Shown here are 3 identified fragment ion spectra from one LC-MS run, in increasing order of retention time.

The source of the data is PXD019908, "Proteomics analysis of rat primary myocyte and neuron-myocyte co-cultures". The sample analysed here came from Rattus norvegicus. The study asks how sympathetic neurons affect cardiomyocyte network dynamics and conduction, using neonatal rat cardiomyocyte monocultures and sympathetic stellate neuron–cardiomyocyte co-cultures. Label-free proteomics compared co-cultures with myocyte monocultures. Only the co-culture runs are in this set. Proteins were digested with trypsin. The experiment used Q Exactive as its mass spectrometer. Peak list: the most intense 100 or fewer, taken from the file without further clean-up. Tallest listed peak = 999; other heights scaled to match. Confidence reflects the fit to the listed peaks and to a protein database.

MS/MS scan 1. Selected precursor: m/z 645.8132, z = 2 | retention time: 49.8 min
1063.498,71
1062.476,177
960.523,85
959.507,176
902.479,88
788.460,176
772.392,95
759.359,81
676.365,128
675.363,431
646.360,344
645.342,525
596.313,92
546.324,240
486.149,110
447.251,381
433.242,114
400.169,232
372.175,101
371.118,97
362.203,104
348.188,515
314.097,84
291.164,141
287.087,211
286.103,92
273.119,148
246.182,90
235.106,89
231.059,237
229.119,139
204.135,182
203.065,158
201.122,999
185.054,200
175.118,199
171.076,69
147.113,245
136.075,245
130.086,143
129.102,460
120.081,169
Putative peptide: DDTGNIEVVGSGK, almost certain
Formula: C52H87N15O23
Calculated mass: 1289.6099 Da
Peak identities: y1-H2O at 129.102, y1-NH3 at 130.086, y1 at 147.113, internal-EV-CO at 201.122, a2 at 203.065, y2 at 204.135, internal-EV at 229.119, b2 at 231.059, internal-TGN at 273.119, y3 at 291.164, b3-H2O at 314.097, y4 at 348.188, b4-H2O at 371.118, y5 at 447.251, b5-NH3 at 486.149, y6 at 546.324, y7 at 675.363, y7 M+1 at 676.365, y8 at 788.460, y9 at 902.479, y10 at 959.507

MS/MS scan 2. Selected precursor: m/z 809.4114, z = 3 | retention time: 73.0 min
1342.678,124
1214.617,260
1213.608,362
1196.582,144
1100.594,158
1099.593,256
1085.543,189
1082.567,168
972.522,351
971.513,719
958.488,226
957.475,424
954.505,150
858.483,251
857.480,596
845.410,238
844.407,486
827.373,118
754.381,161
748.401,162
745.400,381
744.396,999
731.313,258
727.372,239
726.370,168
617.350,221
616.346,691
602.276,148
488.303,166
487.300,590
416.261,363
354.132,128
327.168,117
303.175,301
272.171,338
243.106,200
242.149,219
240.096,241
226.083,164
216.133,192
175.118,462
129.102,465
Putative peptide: SKEQEELLQQNQNLQEALQR, almost certain
Formula: C100H168N32O38
Calculated mass: 2425.2197 Da
Peak identities: y1 at 175.118, b2 at 216.133, internal-LQ at 242.149, internal-QN at 243.106, y2 at 303.175, b3-H2O at 327.168, y3 at 416.261, y4 at 487.300, y4 M+1 at 488.303, b5 at 602.276, y5 at 616.346, y5 M+1 at 617.350, y12-H2O 2+ at 726.370, y6-NH3 at 727.372, b6 at 731.313, y6 at 744.396, y6 M+1 at 745.400, b7-NH3 at 827.373, b7 at 844.407, b7 M+1 at 845.410, y7 at 857.480, y7 M+1 at 858.483, y8-NH3 at 954.505, b8 at 957.475, y8 at 971.513, y8 M+1 at 972.522, y9-NH3 at 1082.567, b9 at 1085.543, y9 at 1099.593, y9 M+1 at 1100.594, b10-NH3 at 1196.582, b10 at 1213.608, b10 M+1 at 1214.617

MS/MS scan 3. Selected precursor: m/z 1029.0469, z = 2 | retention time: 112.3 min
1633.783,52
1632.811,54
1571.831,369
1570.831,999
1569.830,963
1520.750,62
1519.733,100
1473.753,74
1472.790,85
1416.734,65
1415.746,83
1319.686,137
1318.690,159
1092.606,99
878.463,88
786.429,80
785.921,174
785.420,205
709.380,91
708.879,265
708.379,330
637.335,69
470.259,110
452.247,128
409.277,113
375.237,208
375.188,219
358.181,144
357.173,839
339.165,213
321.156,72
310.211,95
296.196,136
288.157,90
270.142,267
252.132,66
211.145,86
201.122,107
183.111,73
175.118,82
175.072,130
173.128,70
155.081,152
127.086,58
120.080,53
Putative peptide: SSISIPGPPETLQIFDISR, almost certain
Formula: C92H149N23O30
Calculated mass: 2056.0841 Da
Peak identities: immonium F at 120.080, internal-PG-CO at 127.086, internal-PG at 155.081, internal-SI-CO at 173.128, b2 at 175.072, y1 at 175.118, internal-SI-H2O at 183.111, internal-SI at 201.122, internal-IP at 211.145, b3-H2O at 270.142, b3 at 288.157, b4-H2O at 357.173, b4 at 375.188, y3 at 375.237, b5-H2O at 470.259, y5 at 637.335, y12 2+ at 708.379, y12 2+ M+1 at 708.879, y12 2+ M+2 at 709.380, y14 2+ at 785.420, y14 2+ M+1 at 785.921, y14 2+ M+2 at 786.429, y7 at 878.463, y9 at 1092.606, y11 at 1318.690, y11 M+1 at 1319.686, y12 at 1415.746, y13 at 1472.790, y14 at 1569.830, y14 M+1 at 1570.831, y14 M+2 at 1571.831